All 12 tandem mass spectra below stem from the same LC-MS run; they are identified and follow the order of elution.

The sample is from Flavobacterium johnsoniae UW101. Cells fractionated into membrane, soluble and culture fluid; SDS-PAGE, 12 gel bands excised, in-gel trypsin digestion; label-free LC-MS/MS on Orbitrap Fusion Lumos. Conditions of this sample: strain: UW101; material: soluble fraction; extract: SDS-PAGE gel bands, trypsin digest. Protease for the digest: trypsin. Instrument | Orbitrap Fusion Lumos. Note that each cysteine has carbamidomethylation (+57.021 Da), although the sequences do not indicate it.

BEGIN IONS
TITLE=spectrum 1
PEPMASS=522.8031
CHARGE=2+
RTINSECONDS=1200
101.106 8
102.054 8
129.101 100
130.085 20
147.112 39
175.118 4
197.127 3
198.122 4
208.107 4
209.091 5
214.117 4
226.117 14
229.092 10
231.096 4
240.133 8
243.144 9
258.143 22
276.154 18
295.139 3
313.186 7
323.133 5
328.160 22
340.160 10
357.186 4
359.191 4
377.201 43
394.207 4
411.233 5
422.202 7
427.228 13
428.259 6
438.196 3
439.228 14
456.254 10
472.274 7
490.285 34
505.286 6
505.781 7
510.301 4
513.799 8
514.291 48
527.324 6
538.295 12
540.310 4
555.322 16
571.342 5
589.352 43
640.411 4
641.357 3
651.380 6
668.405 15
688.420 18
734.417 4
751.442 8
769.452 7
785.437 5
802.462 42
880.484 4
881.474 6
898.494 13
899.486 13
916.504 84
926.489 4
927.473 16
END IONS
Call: KNNVVLTEK
Conf.: 99%
Ions assigned: a(1) 101.11 | imm. E 102.05 | y(1)-H2O 129.10 | y(1)-NH3 130.09 | y(1) 147.11 | int(NV) 214.12 | b(2)-NH3 226.12 | int(NN) 229.09 | int(TE) 231.10 | b(2) 243.14 | y(2)-H2O 258.14 | y(2) 276.15 | int(NVV) 313.19 | int(NNV) 328.16 | b(3)-NH3 340.16 | b(3) 357.19 | y(3)-H2O 359.19 | y(3) 377.20 | int(NNVV) 427.23 | a(4) 428.26 | b(4)-NH3 439.23 | b(4) 456.25 | y(4)-H2O 472.27 | y(4) 490.29 | p-H2O++ 513.80 | p-NH3++ 514.29 | a(5) 527.32 | b(5)-NH3 538.30 | b(5) 555.32 | y(5)-H2O 571.34 | y(5) 589.35 | a(6) 640.41 | b(6)-NH3 651.38 | b(6) 668.41 | y(6) 688.42 | b(7)-H2O 751.44 | b(7) 769.45 | y(7)-NH3 785.44 | y(7) 802.46 | b(8)-H2O 880.48 | b(8)-NH3 881.47 | b(8) 898.49 | y(8)-NH3 899.49 | y(8) 916.50

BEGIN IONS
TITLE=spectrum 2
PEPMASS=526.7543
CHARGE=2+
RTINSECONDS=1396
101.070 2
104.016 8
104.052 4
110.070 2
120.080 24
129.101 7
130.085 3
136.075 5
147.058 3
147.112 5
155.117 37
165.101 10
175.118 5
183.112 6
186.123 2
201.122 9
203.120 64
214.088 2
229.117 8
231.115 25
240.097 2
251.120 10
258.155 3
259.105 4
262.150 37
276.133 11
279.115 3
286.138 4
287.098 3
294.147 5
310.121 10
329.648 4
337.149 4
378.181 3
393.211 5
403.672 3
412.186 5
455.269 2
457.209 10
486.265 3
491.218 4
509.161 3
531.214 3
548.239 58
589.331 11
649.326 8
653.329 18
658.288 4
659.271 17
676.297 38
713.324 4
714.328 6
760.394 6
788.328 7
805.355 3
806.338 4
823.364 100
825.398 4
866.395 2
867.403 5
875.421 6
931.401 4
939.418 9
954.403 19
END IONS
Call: IDGNPVYM[+15.9949]K
Conf.: 90%
Ions assigned: imm. M 104.05 | y(1)-H2O 129.10 | y(1)-NH3 130.09 | imm. Y 136.08 | y(1) 147.11 | a(2) 201.12 | b(2) 229.12 | b(3) 286.14 | y(2) 294.15 | y(3)-CH4SO 393.21 | y(3) 457.21 | y(5)-CH4SO 589.33 | y(5) 653.33 | y(7)-CH4SO 760.39 | y(8)-CH4SO 875.42 | y(8) 939.42
Likely interfering peptide: VMFQGNDSR (2+, m/z 527.24): y(1) 175.12 | b(2) 231.12 | y(2) 262.15 | b(3) 378.18 | y(4) 491.22 | y(5) 548.24 | y(6) 676.30 | y(7) 823.36 | y(8) 954.40

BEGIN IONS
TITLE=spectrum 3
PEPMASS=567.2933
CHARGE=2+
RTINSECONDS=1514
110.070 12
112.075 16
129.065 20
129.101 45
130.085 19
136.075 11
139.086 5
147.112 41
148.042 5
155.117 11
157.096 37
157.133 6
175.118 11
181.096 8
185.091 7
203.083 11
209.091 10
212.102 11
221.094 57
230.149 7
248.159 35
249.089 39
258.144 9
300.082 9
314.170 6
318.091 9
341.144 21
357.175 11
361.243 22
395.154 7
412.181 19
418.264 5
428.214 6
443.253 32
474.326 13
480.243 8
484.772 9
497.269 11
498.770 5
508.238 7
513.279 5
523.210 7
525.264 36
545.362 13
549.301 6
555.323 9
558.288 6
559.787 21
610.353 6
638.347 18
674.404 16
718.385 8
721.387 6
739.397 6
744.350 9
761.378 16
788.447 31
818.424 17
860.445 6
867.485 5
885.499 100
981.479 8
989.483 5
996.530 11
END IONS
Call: M[+15.9949]TPNEALITK
Conf.: 99%
Ions assigned: y(1)-H2O 129.10 | y(1)-NH3 130.09 | y(1) 147.11 | b(2)-CH4SO 185.09 | int(PN) 212.10 | a(2) 221.09 | y(2)-H2O 230.15 | y(2) 248.16 | b(2) 249.09 | int(EAL) 314.17 | int(PNE) 341.14 | y(3) 361.24 | int(PNEA) 412.18 | int(NEAL) 428.21 | y(8)++ 443.25 | y(4) 474.33 | y(9)-H2O++ 484.77 | int(PNEAL) 525.26 | y(5) 545.36 | p-H2O++ 558.29 | int(PNEALI) 638.35 | y(6) 674.40 | y(7) 788.45 | y(8)-H2O 867.49 | y(8) 885.50

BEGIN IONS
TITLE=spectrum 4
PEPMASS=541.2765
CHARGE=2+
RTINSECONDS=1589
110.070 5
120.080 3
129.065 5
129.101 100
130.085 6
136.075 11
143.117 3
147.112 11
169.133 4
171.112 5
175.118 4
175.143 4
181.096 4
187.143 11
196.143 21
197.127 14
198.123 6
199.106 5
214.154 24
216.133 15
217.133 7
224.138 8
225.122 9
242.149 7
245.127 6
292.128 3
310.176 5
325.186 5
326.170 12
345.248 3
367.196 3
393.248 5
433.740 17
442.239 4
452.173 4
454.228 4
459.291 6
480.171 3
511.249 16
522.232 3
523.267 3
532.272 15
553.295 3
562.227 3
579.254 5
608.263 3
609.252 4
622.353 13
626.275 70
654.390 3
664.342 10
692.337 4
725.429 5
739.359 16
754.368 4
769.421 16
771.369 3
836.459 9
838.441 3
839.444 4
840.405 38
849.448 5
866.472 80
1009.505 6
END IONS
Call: QITIDGSGYK
Conf.: 99%
Ions assigned: y(1)-H2O 129.10 | y(1)-NH3 130.09 | imm. Y 136.08 | y(1) 147.11 | a(2) 214.15 | b(2)-H2O 224.14 | b(2)-NH3 225.12 | b(2) 242.15 | y(2) 310.18 | b(3)-H2O 325.19 | b(3)-NH3 326.17 | y(3) 367.20 | y(4) 454.23 | y(5) 511.25 | p-H2O++ 532.27 | b(5)-H2O 553.30 | y(6)-H2O 608.26 | y(6)-NH3 609.25 | y(6) 626.28 | y(7) 739.36 | b(8)-H2O 754.37 | y(8) 840.41

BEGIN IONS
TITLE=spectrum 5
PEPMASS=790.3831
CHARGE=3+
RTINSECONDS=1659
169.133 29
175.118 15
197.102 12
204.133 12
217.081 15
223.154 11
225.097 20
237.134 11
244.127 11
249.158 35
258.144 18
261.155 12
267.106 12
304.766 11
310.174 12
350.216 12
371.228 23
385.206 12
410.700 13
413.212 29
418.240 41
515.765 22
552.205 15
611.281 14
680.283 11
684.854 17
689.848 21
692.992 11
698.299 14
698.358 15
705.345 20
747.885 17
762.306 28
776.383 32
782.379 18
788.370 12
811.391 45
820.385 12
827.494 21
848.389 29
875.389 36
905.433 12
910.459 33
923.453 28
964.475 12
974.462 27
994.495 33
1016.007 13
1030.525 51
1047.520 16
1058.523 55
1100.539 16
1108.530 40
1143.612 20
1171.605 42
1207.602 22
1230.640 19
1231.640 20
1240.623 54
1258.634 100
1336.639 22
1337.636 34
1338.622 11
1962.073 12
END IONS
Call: YLDGNREPIISHVISM[+15.9949]DHEK
Conf.: 90%
Ions assigned: a(2) 249.16 | y(2)-H2O 258.14 | int(HVI) 350.22 | y(3) 413.21 | y(5)-CH4SO 611.28 | b(12)++ 698.36 | b(13)++ 747.89 | y(6) 762.31 | y(7)-CH4SO 811.39 | b(7) 848.39 | y(7) 875.39 | y(8)-CH4SO 910.46 | y(8) 974.46 | a(9) 1030.53 | y(9)-CH4SO 1047.52 | b(9) 1058.52 | a(10) 1143.61 | b(10) 1171.61 | a(11) 1230.64 | a(11) iso1 1231.64 | b(11)-H2O 1240.62 | b(11) 1258.63

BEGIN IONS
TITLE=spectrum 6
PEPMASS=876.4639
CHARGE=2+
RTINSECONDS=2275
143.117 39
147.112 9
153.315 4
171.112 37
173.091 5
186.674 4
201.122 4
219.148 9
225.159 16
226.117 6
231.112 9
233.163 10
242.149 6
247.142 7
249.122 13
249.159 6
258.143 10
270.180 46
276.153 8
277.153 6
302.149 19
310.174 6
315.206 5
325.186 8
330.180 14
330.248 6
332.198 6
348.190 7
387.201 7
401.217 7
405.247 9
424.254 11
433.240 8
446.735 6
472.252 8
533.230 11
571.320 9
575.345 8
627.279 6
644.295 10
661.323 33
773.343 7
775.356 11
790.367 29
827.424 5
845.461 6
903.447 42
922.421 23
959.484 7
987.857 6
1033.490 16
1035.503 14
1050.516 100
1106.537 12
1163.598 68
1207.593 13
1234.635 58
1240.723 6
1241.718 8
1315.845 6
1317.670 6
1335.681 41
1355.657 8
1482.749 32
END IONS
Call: GIVFTAIFIENRDEK
Conf.: 99%
Ions assigned: a(2) 143.12 | y(1) 147.11 | b(2) 171.11 | int(TA) 173.09 | int(VF-CO) 219.15 | int(FT-H2O) 231.11 | int(VF) 247.14 | int(FT) 249.12 | y(2)-H2O 258.14 | b(3) 270.18 | y(2) 276.15 | int(VFT-H2O) 330.18 | int(AIF) 332.20 | int(VFT) 348.19 | int(FTAI) 433.24 | b(6)-H2O 571.32 | y(5)-NH3 644.30 | y(5) 661.32 | y(6)-NH3 773.34 | y(6) 790.37 | y(7) 903.45 | y(8)-NH3 1033.49 | y(8) 1050.52 | y(9) 1163.60 | y(10) 1234.64 | y(11)-H2O 1317.67 | y(11) 1335.68 | y(12) 1482.75

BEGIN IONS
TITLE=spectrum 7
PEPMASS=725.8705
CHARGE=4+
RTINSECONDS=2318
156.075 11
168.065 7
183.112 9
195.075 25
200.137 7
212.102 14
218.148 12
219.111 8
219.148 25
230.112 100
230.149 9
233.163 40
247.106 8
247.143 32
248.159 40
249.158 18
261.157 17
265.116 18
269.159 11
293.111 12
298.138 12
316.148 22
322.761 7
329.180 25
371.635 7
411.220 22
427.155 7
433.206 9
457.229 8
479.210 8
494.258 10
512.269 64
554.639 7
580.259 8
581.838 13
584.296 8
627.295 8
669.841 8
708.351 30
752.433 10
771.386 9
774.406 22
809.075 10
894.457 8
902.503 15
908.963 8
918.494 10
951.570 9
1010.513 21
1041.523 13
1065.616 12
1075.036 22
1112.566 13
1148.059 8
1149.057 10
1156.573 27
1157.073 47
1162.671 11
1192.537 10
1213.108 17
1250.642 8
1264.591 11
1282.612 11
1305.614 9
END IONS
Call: TQVFLYEADTDRLVEAFKNNNTIAK
Conf.: 90%
Ions assigned: y(2)-H2O 200.14 | b(2)-H2O 212.10 | y(2) 218.15 | b(2) 230.11 | b(3) 329.18 | y(20)+++ 771.39 | y(7) 774.41 | y(21)+++ 809.08 | y(8) 902.50 | y(16)-NH3++ 908.96 | y(18)++ 1010.51 | y(19)++ 1075.04 | y(20)-NH3++ 1148.06 | y(20)++ 1156.57 | y(20)++ iso1 1157.07 | y(21)++ 1213.11

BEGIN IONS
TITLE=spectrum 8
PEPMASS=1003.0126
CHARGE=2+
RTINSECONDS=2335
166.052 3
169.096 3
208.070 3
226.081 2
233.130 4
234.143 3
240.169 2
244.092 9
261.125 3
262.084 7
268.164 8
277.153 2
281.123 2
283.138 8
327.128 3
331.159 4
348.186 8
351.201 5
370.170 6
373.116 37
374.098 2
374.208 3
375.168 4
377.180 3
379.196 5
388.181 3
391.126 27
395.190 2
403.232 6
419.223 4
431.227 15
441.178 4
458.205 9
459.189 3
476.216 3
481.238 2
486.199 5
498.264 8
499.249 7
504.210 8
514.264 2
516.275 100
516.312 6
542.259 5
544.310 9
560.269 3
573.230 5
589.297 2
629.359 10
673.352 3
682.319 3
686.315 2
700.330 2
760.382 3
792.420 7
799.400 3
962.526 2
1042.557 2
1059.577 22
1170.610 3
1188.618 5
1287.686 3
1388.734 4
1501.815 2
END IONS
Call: ENM[+15.9949]ILTVEPGIYIPANSK
Conf.: 99%
Ions assigned: int(PA) 169.10 | b(2)-H2O 226.08 | int(M[+15.9949]I-CO) 233.13 | y(2) 234.14 | b(2) 244.09 | int(M[+15.9949]I) 261.13 | int(NM[+15.9949]) 262.08 | int(PGI) 268.16 | int(IY) 277.15 | int(PAN) 283.14 | b(3)-CH4SO 327.13 | y(3)-NH3 331.16 | y(3) 348.19 | int(PANS) 370.17 | b(3)-H2O 373.12 | b(3)-NH3 374.10 | int(M[+15.9949]IL) 374.21 | int(NM[+15.9949]I) 375.17 | b(3) 391.13 | y(4) 419.22 | int(PGIY) 431.23 | a(4) 476.22 | b(4)-H2O 486.20 | y(5)-H2O 498.26 | y(5)-NH3 499.25 | b(4) 504.21 | y(5) 516.28 | int(PGIYI) 544.31 | y(6) 629.36 | b(6)-H2O 700.33 | y(7) 792.42 | b(7)-H2O 799.40 | y(9) 962.53 | y(10)-NH3 1042.56 | y(10) 1059.58 | y(11)-H2O 1170.61 | y(11) 1188.62 | y(12) 1287.69 | y(13) 1388.73 | y(14) 1501.82

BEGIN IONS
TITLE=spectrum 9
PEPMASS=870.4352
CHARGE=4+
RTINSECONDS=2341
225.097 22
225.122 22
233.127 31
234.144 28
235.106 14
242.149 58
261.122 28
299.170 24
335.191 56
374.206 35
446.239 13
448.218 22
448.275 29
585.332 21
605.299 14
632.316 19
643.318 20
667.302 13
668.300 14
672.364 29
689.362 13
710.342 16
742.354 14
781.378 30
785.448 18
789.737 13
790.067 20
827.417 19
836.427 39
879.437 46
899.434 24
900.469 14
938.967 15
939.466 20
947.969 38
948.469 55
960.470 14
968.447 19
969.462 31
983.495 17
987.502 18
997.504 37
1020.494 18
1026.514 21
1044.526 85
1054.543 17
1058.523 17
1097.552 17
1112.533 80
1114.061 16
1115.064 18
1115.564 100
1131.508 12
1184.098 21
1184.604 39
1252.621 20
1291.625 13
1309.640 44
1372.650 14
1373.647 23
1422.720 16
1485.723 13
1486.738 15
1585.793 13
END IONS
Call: IQGFKDFFEPYLVHSFTIGHAGSDISHLTSK
Conf.: 99%
Ions assigned: int(HS) 225.10 | b(2)-NH3 225.12 | int(PY-CO) 233.13 | y(2) 234.14 | int(SF) 235.11 | b(2) 242.15 | int(PY) 261.12 | b(3) 299.17 | y(3) 335.19 | int(PYL) 374.21 | b(4) 446.24 | int(GFKD) 448.22 | y(4) 448.28 | y(5) 585.33 | b(10)++ 605.30 | y(18)+++ 632.32 | y(6) 672.36 | b(6) 689.36 | y(7) 785.45 | y(22)+++ 789.74 | y(22)+++ iso1 790.07 | y(16)-NH3++ 827.42 | b(7) 836.43 | y(17)++ 879.44 | y(8) 900.47 | y(18)-H2O++ 938.97 | y(18)-H2O++ iso1 939.47 | y(18)++ 947.97 | y(18)++ iso1 948.47 | b(8) 983.50 | y(9) 987.50 | y(19)++ 997.50 | b(17)-NH3++ 1020.49 | y(10)-H2O 1026.51 | y(10) 1044.53 | y(11)-H2O 1097.55 | b(9) 1112.53 | b(19)++ 1114.06 | y(11) 1115.56 | y(22)++ 1184.10 | y(22)++ iso1 1184.60 | y(12) 1252.62 | y(13)-H2O 1291.63 | y(13) 1309.64 | b(11) 1372.65 | b(11) iso1 1373.65 | y(14) 1422.72 | b(12) 1485.72 | b(12) iso1 1486.74

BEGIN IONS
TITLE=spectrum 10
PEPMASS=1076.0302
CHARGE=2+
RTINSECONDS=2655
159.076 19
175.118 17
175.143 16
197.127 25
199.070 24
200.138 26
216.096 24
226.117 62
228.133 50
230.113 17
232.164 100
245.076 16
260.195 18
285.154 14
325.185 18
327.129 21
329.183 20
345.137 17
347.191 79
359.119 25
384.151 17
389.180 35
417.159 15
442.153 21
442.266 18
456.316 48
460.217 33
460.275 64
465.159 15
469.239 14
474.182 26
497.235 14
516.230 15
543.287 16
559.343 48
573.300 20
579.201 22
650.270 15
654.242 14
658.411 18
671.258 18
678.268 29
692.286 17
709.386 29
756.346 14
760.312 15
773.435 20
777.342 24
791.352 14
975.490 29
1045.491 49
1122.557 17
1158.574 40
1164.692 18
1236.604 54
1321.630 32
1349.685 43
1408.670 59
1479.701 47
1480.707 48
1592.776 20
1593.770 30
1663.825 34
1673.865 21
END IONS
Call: VPQYALASYLGFSSEYLSR
Conf.: 99%
Ions assigned: y(1) 175.12 | b(2) 197.13 | b(3) 325.19 | int(PQY) 389.18 | int(PQYA) 460.22 | int(PQYAL) 573.30 | b(9)-H2O 975.49 | y(9) 1045.49 | y(10) 1158.57 | y(11) 1321.63 | y(12) 1408.67 | y(13) 1479.70 | y(13) iso1 1480.71 | y(14) 1592.78 | y(14) iso1 1593.77 | y(15) 1663.83

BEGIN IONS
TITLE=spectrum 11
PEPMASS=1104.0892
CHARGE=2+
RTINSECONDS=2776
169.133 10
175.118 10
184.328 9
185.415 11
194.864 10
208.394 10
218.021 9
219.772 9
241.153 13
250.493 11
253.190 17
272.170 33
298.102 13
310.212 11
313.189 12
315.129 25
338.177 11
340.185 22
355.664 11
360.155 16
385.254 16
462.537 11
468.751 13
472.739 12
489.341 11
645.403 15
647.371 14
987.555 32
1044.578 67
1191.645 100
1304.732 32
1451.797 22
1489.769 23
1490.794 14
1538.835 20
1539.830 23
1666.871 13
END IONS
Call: IIQADQSFIFGPGSTFIIPR
Conf.: 99%
Ions assigned: y(1) 175.12 | y(2) 272.17 | int(QAD) 315.13 | y(3) 385.25 | y(5) 645.40 | y(9) 987.56 | y(10) 1044.58 | y(11) 1191.65 | y(12) 1304.73 | y(13) 1451.80 | y(14) 1538.84 | y(14) iso1 1539.83 | y(15) 1666.87

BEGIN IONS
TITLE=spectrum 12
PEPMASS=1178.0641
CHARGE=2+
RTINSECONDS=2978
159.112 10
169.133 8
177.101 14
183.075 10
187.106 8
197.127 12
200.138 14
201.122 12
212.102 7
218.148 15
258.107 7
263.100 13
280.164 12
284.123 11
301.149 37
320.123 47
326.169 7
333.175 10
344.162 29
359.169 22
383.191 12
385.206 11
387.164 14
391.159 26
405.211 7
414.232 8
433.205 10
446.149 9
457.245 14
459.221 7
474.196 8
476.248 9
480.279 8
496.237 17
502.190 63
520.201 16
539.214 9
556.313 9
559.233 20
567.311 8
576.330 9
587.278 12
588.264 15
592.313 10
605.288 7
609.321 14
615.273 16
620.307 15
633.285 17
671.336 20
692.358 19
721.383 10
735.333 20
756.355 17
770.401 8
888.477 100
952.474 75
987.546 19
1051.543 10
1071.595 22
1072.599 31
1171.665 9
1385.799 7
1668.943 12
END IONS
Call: EAGFDIIDGDSAIVPVM[+15.9949]LYDAK
Conf.: 90%
Ions assigned: b(2)-H2O 183.08 | y(2)-H2O 200.14 | y(2)-NH3 201.12 | y(2) 218.15 | b(3) 258.11 | int(GFD) 320.12 | y(3) 333.18 | int(PVM[+15.9949]) 344.16 | b(4)-H2O 387.16 | int(AGFD) 391.16 | int(GFDI) 433.21 | int(PVM[+15.9949]L) 457.25 | y(4) 496.24 | b(5)-H2O 502.19 | b(5) 520.20 | int(M[+15.9949]LYD) 539.21 | a(6) 605.29 | y(5) 609.32 | b(6)-H2O 615.27 | int(PVM[+15.9949]LY) 620.31 | b(6) 633.29 | y(6)-CH4SO 692.36 | int(PVM[+15.9949]LYD) 735.33 | y(6) 756.36 | y(8)-CH4SO 888.48 | y(8) 952.47 | y(9)-CH4SO 987.55 | y(9) 1051.54 | y(11)-CH4SO 1171.67